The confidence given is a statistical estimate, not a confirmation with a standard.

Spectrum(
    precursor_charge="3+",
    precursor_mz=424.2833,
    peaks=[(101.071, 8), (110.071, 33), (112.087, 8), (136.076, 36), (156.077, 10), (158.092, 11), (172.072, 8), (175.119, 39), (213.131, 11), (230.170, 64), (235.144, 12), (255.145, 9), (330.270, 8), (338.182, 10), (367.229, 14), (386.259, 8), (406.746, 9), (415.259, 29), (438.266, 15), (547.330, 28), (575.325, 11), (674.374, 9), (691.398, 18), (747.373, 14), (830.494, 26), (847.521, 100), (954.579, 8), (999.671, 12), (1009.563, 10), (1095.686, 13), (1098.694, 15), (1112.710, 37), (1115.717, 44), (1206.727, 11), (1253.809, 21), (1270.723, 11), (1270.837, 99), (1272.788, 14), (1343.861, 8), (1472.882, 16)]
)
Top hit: NGIK(tmt)K(tmt)PR
Confidence: 0.55
Close rivals: n/a
Observed mass: 1269.828 Da
Fragment ions:
112.087: imm R-NH3
158.092: y(1)-NH3
172.072: b(2)
175.119: y(1)
230.170: cleaved tag
255.145: y(2)-NH3
999.671: b(5)
1270.837: p

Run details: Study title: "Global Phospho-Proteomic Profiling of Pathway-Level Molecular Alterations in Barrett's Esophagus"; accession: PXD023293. The sample was obtained from Homo sapiens. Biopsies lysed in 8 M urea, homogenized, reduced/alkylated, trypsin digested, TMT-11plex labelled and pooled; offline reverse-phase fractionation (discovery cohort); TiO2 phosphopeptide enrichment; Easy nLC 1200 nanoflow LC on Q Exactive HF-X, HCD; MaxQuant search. Sample details: material: esophageal biopsy; multiplexed: Barrett's esophagus, paired adjacent normal and non-Barrett's control biopsies. Enzyme used for proteolysis: trypsin. What were the spectra measured on? Q Exactive HF-X. Peaks come from MaxQuant's processed lists, in which most multiply charged fragments are given as 1+.